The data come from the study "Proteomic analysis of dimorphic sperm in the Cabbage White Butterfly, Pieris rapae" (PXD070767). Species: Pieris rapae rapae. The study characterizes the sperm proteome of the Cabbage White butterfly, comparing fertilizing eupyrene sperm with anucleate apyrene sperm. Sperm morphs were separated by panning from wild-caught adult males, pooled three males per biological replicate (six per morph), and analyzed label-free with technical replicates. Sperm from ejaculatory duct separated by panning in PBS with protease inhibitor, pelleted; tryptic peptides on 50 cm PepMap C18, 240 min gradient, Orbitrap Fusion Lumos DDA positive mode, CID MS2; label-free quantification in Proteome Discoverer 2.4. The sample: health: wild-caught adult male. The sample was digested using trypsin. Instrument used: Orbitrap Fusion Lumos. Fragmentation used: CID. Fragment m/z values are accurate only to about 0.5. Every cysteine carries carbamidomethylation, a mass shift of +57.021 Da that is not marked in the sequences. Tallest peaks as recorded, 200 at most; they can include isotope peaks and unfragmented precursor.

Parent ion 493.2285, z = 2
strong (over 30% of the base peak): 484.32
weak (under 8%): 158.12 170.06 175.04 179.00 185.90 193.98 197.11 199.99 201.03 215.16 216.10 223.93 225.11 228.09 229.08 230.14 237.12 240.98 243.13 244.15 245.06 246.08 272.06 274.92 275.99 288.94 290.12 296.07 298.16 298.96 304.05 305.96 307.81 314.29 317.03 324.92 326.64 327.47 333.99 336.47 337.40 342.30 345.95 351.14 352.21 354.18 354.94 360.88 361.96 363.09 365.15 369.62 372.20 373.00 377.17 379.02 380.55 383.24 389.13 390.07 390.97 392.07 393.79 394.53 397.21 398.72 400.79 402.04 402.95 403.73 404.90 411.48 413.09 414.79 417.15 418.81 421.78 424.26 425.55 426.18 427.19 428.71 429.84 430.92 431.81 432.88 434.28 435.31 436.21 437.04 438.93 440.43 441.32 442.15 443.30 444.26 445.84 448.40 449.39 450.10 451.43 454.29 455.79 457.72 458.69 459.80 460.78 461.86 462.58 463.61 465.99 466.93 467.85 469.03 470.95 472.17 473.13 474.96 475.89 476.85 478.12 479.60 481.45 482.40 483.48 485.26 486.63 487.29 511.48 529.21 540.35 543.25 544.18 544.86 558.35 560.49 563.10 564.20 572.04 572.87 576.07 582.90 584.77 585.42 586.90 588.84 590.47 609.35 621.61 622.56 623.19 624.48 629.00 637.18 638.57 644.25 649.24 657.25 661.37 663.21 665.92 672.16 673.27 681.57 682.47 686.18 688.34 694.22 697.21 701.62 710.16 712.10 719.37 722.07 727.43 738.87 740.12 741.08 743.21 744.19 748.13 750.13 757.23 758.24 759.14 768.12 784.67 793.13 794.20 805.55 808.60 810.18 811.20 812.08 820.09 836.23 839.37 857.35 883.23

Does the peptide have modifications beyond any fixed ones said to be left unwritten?
No modifications to list.

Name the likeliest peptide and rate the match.
EIAECHAR (high)

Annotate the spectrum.
484.32 is p-18^2, 372.20 is y6^2, 743.21 is y6, 443.30 is b4, 543.25 is y4, 215.16 is a2, 428.71 is y7^2, 744.19 is y6 13C, 672.16 is y5, 444.26 is b4 13C, 544.18 is y4 13C